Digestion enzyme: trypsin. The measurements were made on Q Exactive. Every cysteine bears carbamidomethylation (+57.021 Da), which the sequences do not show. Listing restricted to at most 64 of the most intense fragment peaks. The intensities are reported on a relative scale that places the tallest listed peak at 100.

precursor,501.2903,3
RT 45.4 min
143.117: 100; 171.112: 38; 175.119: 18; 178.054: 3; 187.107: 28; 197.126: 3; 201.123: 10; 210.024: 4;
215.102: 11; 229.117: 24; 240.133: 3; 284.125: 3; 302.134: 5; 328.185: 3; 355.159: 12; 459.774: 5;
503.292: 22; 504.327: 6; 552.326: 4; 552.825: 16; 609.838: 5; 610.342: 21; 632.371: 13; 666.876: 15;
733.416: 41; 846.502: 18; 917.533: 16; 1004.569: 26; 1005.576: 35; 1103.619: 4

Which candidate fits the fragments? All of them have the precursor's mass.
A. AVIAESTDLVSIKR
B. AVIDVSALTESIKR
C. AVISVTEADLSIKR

B

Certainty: very strong, 99%
Assigned peaks:
mz,ion
143.117,a2
733.416,y6
171.112,b2
187.107,internal VS
1004.569,y9
229.117,internal ID
846.502,y7
175.119,y1
917.533,y8
632.371,y5
215.102,internal DV
201.123,internal SI
302.134,internal DVS
609.838,y11²⁺
552.326,y10²⁺
328.185,internal VID
284.125,internal DVS-H2O